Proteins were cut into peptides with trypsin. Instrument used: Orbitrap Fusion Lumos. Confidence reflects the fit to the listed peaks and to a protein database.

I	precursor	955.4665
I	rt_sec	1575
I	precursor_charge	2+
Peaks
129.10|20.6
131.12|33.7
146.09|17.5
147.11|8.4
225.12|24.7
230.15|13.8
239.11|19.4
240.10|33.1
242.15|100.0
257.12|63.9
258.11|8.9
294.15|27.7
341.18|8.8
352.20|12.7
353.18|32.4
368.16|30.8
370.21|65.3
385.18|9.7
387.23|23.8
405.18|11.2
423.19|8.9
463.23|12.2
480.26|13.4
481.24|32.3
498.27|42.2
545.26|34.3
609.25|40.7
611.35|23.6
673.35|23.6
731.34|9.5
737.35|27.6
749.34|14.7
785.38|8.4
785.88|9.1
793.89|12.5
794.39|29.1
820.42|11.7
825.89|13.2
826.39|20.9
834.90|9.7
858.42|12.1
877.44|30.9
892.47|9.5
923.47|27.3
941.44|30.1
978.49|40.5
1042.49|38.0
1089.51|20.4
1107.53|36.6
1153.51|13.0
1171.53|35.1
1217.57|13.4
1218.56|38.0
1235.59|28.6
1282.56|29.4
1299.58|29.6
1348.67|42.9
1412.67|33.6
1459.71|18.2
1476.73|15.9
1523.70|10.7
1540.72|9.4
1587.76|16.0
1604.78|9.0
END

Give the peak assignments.
y_1: 147.11
y_2: 294.15
y_3: 423.19
y_5: 609.25
y_6: 737.35
y_8: 941.44
y_9: 1042.49
y_10: 1171.53
y_11: 1299.58
y_12: 1412.67
y_13: 1540.72
y_14 2+: 834.90
b_2: 242.15
b_3: 370.21
b_4: 498.27
b_5: 611.35
y_1-H2O: 129.10
y_2-CH4SO: 230.15
y_3-H2O: 405.18
y_5-CH4SO: 545.26
y_6-CH4SO: 673.35
y_7-CH4SO: 820.42
y_8-CH4SO: 877.44
y_9-CH4SO: 978.49
y_10-CH4SO: 1107.53
y_10-H2O: 1153.51
y_11-CH4SO: 1235.59
y_11-NH3: 1282.56
y_12-CH4SO: 1348.67
y_13-CH4SO: 1476.73
y_13-NH3: 1523.70
y_14-CH4SO: 1604.78
y_14-H2O 2+: 825.89
y_14-NH3 2+: 826.39
b_2-NH3: 225.12
b_3-H2O: 352.20
b_3-NH3: 353.18
b_4-H2O: 480.26
b_4-NH3: 481.24
precursor-CH4SO 2+: 923.47
internal-QE-H2O: 240.10
internal-QQ: 257.12
internal-QE: 258.11
internal-QQQ: 385.18

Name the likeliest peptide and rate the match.
LQQQLQETGFKGEEM(+15.99)K
Probability: 0.99
Other candidates: nothing close

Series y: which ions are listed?
y1, y2, y3, y5, y6, y8, y9, y10, y11, y12, y13 and y14.

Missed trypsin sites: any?
1, after K11.

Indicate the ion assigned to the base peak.
The signal at m/z 242.15 corresponds to b_2, namely the first 2 residues (LQ), charge 1+.